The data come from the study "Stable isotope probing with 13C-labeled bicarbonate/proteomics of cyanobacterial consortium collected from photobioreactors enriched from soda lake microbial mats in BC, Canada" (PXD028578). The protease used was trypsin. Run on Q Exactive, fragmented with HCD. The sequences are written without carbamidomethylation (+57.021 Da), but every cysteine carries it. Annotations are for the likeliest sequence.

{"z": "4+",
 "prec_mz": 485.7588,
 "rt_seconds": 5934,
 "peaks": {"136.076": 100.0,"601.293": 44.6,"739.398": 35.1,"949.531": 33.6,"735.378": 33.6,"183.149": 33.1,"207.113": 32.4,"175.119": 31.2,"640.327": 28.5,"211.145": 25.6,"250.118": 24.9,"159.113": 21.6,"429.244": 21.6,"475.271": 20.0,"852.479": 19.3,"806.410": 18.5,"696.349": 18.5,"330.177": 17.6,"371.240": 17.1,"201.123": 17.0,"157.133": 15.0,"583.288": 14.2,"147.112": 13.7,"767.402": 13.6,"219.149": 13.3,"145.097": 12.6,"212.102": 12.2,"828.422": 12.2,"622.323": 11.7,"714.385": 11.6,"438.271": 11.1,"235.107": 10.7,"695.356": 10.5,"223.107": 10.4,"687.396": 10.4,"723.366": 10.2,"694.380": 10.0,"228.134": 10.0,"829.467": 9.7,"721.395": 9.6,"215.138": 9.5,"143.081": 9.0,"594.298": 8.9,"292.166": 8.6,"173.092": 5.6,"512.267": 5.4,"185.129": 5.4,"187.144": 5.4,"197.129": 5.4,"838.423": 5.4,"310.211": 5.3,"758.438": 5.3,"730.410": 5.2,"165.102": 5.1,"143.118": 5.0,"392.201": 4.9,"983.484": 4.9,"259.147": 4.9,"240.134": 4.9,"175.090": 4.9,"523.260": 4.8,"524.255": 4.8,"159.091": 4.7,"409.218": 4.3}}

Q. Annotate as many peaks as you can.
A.
136.076	immonium Y
147.112	y1
183.149	internal-PL-28
211.145	internal-PL
228.134	internal-LN
292.166	internal-YK
310.211	internal-PLV
330.177	b4
429.244	b5
438.271	y3
475.271	y8(2+)
512.267	internal-PLVSD
583.288	b7-18
601.293	b7
622.323	y5-18
640.327	y5
714.385	b8
721.395	y6-18
739.398	y6
828.422	b9
852.479	y7
949.531	y8

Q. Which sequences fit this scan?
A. KSGGVGDLNYPLVSDYKK, high

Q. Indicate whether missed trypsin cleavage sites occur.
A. 2 (after K1 and K17).

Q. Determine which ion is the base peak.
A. Peak m/z 136.076 -> immonium Y: the immonium ion of tyrosine.

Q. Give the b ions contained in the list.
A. b4, b5, b7, b8 and b9.

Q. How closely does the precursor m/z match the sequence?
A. The computed m/z is 485.7585; the error is therefore +0.5 ppm.